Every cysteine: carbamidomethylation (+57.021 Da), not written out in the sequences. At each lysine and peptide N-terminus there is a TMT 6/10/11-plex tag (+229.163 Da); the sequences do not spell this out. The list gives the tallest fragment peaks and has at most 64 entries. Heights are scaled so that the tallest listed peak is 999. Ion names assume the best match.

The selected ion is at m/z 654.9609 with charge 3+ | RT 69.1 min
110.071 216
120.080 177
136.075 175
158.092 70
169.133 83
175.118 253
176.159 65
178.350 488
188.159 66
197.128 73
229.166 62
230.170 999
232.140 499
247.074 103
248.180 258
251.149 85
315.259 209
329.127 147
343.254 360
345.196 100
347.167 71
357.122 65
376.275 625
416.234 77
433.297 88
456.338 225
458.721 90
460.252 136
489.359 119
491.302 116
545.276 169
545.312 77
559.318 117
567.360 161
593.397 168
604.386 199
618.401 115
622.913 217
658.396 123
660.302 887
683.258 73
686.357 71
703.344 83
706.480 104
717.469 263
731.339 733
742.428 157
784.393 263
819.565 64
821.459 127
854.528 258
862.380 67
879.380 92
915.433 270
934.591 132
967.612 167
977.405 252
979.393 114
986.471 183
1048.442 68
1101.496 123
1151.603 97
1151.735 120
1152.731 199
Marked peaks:
m/z 175.118: y1
m/z 232.140: y2
m/z 347.167: y3
m/z 460.252: y4
m/z 559.318: y5
m/z 784.393: y8
m/z 915.433: y9
m/z 986.471: y10
m/z 1101.496: y11
m/z 345.196: b1
m/z 416.234: b2
m/z 545.276: b3
m/z 660.302: b4
m/z 731.339: b5
m/z 862.380: b6
m/z 977.405: b7
m/z 1048.442: b8
m/z 158.092: y1-NH3
m/z 703.344: a5
m/z 357.122: int AMD(-18.01)G
m/z 230.170: cleaved tag
Matches:
- DAEDAMDAMD(-18.01)GAVLDGR (85%)
PTMs: dehydration on D10; Cleavages seen: 14 of 16; Neutral mass: 1961.861 Da

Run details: The study's record names Homo sapiens and Mus musculus. Experimental condition: material: patient-derived xenograft tumor; clinical group: ER-positive breast cancer; fraction: 04. Digestion was done with trypsin. Instrument: LTQ Orbitrap; fragmentation: HCD.